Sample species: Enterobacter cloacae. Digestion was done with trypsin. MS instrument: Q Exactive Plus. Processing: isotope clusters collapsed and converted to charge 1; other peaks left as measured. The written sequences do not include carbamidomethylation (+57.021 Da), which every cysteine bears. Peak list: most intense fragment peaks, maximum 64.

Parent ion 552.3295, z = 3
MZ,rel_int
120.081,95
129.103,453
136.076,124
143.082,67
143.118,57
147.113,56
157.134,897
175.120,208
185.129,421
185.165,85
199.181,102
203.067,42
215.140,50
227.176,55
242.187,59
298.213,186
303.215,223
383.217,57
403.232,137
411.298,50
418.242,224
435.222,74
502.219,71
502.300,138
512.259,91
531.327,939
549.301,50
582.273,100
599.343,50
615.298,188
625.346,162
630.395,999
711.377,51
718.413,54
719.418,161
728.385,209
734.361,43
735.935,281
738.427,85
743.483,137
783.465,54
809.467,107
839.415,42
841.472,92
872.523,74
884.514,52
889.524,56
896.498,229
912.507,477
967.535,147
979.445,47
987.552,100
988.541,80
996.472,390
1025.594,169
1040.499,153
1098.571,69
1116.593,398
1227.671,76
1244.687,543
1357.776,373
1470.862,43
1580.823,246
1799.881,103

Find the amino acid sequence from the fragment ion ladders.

The precursor sits at m/z 552.3295 with charge 3+, so the neutral mass is 1653.967 Da.

y fragments, read from the C-terminus, starting with one water and one proton (19.018):
y1 147.113: +128.095 = K
y2 303.215: +156.102 = R
y3 418.242: +115.027 = D
y4 531.327: +113.085 = L/I
y5 630.395: +99.068 = V
y6 743.483: +113.088 = L/I
y7 872.523: +129.040 = E
y8 987.552: +115.029 = D
y9 1116.593: +129.041 = E
y10 1244.687: +128.094 = K
y11 1357.776: +113.089 = L/I
y12 1470.862: +113.086 = L/I
MH+ - last y ion: 184.11 = perhaps A + L/I (order unknown)

b ladder from the N-terminus, baseline proton = 1.007:
b2 185.129: +184.122 = perhaps A + L/I (order unknown)
b3 298.213: +113.084 = L/I
b4 411.298: +113.085 = L/I
b? 783.465: +372.167 = possibly W + W
b? 912.507: +129.042 = E
b? 1025.594: +113.087 = L/I

Together the steps give <gap 184.122>LLKEDELVLDRK, with each open stretch written as its mass. L = Leu or Ile.

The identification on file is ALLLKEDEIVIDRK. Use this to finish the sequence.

184.122: AL, 184.121 by calculation
The whole peptide comes to 1653.967 Da, against 1653.967 measured.

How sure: 0.99
Fragment assignments:
m/z 129.103: y1-H2O+
m/z 147.113: y1+
m/z 157.134: a2+
m/z 185.129: b2+
m/z 199.181: LL-CO internal
m/z 227.176: LL internal
m/z 242.187: LK internal
m/z 298.213: b3+
m/z 303.215: y2+
m/z 411.298: b4+
m/z 418.242: y3+
m/z 502.219: KEDE internal
m/z 531.327: y4+
m/z 630.395: y5+
m/z 735.935: y12++
m/z 743.483: y6+
m/z 783.465: b7+
m/z 872.523: y7+
m/z 884.514: a8+
m/z 912.507: b8+
m/z 987.552: y8+
m/z 1025.594: b9+
m/z 1116.593: y9+
m/z 1227.671: y10-NH3+
m/z 1244.687: y10+
m/z 1357.776: y11+
m/z 1470.862: y12+